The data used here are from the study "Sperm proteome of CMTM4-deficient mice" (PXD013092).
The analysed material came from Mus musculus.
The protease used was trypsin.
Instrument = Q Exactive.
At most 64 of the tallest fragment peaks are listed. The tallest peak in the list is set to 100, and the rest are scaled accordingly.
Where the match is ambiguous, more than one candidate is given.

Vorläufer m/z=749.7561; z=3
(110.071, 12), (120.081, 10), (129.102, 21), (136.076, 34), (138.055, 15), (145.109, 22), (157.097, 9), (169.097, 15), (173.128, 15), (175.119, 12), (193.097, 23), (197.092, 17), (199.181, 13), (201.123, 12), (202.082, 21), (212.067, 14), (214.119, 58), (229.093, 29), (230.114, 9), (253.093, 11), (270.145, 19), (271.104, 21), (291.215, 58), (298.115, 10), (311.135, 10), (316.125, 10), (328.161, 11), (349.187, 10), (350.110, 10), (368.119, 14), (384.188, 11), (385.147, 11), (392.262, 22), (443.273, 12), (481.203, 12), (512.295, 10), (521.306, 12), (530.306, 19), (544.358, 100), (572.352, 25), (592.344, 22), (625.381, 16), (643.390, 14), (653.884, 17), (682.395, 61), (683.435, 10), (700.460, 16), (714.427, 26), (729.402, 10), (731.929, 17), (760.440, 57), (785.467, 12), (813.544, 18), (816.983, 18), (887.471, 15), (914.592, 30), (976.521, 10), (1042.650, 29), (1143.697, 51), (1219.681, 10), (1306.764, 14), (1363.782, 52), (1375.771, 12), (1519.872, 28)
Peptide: VNNSSLIGVGYTQTLRPGVK[iTRAQ4plex]
Probability correct: 99%
Formula: C96[13C]3H167N28[15N]O30
Calculated monoisotopic mass: 2246.2505 Da
Precursor mass error: -1.8 ppm
Explained intensity: 66%
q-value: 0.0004
From protein: Non-selective voltage-gated ion channel VDAC2 (Vdac2, Q60930)
Protein positions: 249-268
Residues whose order the peaks leave open: V1-N2, S4-L6, P17-V19
Fragment matches: y1 +K[iTRAQ4plex] (291.215), y4 +PGV (544.358), y5 +R (700.460), y6 +L (813.544), y7 +T (914.592), y8 +Q (1042.650), y9 +T (1143.697), y9++ (572.352), y10 +Y (1306.764), y10++ (653.884), y11 +G (1363.782), y11++ (682.395), y12++ +V (731.929), y13 +G (1519.872), y13++ (760.440), y14++ +I (816.983), b2 +VN (214.119), b3 +N (328.161), y5-NH3 (683.435), b2-NH3 (197.092), b3-NH3 (311.135), int. GV-CO (129.102), int. GV (157.097), int. SL-CO (173.128), int. SL (201.123), int. NS (202.082), int. NN (229.093), int. TQ (230.114), int. NNS-H2O (298.115), int. NNS (316.125), immonium Y (136.076), intact tag (145.109)